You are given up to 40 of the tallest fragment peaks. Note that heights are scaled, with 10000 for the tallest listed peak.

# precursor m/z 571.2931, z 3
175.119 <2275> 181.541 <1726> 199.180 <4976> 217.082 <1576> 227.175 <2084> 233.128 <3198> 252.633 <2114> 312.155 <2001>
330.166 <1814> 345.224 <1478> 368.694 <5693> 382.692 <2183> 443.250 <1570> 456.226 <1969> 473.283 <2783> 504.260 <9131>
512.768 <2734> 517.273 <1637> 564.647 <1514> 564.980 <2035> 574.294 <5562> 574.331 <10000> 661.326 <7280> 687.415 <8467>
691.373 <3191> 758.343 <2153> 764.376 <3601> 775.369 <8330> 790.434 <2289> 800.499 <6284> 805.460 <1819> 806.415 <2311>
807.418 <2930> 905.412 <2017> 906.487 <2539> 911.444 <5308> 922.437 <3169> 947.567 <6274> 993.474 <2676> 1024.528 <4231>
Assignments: y1 at 175.119; y4 at 517.273; y5 at 574.294; y6 at 661.326; y7 at 775.369; y8 at 922.437; y9 at 993.474; b2 at 227.175; b4 at 443.250; b7 at 790.434; y7-17 at 758.343; y8-17 at 905.412; a2 at 199.180; int IDT-18 at 312.155; int IDT at 330.166
Sequence: LIDTLYAFNSGNVER, very high
Modifications: none; Formula: C76H118N20O25; Calculated monoisotopic mass: 1710.8577 Da; Intensity explained: 34%; Bonds covered: 9 of 14; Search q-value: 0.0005; Taxon: Homo sapiens; Precursor neutral mass: 1710.857 Da; Specificity: one end was not made by the enzyme

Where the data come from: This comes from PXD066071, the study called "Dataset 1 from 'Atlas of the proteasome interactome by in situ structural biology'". In terms of species, the sample is from Homo sapiens. Sample details: treatment: in situ SDA crosslinking with UV; fraction: SEC fraction 8. Protease for the digest: trypsin. The data come from Orbitrap Eclipse.